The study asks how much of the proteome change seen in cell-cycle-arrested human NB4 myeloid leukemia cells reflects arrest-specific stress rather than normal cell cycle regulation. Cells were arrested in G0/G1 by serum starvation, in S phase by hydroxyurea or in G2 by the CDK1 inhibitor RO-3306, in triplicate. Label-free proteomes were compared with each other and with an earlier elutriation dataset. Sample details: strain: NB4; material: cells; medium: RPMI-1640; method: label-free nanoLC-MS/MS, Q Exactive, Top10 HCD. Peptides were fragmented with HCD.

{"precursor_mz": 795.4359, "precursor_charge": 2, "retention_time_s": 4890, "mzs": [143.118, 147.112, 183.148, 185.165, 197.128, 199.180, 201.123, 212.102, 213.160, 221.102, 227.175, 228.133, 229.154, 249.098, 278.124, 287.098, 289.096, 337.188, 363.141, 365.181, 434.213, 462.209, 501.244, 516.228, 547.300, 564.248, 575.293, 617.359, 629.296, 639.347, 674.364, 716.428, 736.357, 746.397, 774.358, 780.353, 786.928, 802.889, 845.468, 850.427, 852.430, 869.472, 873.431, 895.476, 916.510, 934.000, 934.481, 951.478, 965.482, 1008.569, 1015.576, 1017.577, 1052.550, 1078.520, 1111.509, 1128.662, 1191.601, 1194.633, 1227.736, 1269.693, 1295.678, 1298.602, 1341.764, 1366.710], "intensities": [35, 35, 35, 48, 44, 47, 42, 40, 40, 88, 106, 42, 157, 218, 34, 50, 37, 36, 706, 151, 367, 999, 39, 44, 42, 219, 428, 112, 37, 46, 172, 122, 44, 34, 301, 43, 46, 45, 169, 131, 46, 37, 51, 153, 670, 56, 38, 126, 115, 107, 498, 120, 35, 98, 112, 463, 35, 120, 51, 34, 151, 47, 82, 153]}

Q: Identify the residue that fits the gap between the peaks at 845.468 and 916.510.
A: Difference 71.042, in line with alanine (A) (residue mass 71.037).

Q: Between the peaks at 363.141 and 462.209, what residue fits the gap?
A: The difference is 99.068, which corresponds to valine (V), residue mass 99.068.

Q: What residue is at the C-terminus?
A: K = lysine.

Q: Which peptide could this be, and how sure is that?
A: (pyro)-QHNVLVAEVTQQLK (0.99)

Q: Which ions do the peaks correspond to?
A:
ion	m/z
b4	462.209
b3	363.141
y8	916.510
y9	1015.576
y10	1128.662
b5	575.293
a4	434.213
b2	249.098
b6	674.364
y7	845.468
y6	716.428
y5	617.359
a2	221.102
y12	1341.764
y11	1227.736
int(VL-CO)	185.165
precursor-NH3++	786.928
a5	547.300
int(VT)	201.123
int(VL)	213.160
y1	147.112

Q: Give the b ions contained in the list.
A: b2, b3, b4, b5 and b6.